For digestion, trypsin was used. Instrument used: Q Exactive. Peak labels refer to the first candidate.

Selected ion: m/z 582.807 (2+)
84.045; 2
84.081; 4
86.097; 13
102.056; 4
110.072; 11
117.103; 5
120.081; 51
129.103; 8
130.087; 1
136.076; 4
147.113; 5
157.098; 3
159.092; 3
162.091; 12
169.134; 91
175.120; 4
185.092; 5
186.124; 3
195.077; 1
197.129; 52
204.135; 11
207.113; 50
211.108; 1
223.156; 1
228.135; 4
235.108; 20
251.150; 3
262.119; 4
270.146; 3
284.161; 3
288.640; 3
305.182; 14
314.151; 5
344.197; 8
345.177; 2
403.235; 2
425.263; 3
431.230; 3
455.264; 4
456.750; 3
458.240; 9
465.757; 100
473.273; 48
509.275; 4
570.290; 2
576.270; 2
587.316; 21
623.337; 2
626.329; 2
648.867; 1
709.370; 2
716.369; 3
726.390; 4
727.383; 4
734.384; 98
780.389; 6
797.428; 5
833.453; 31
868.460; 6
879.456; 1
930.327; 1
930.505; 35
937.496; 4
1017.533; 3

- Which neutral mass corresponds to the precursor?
  Evaluating 2 × (m/z − 1.00728) gives 1163.599 Da.

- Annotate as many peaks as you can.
  465.757: y9 2+
734.384: y7
169.134: internal-PV-CO
197.129: internal-PV
120.081: F immonium
207.113: a2
473.273: y5
930.505: y9
833.453: y8
587.316: y6
235.108: b2
305.182: y3
204.135: y2
458.240: internal-PVFN
129.103: y1-H2O
344.197: internal-PVF
147.113: y1
185.092: internal-SP
314.151: b3-H2O
84.081: K-NH3 immonium
509.275: y10 2+
262.119: internal-FN
455.264: y5-H2O
228.135: y5-H2O 2+
284.161: internal-SPV
1017.533: y10
431.230: b4
716.369: y7-H2O
270.146: internal-PAT
186.124: y2-H2O
157.098: internal-SP-CO
456.750: y9-H2O 2+
626.329: internal-PVFNPA
570.290: y6-NH3
403.235: a4
130.087: y1-NH3

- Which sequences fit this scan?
  #1 FSPVFNPATGK | confident, 99%

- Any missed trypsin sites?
  Missed cleavages: none.

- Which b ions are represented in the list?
  b2 and b4.

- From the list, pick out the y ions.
  y1, y2, y3, y5, y6, y7, y8, y9 and y10.

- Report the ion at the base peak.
  At m/z 465.757 the ion is y9 2+, which denotes the last 9 residues (PVFNPATGK), charge 2+.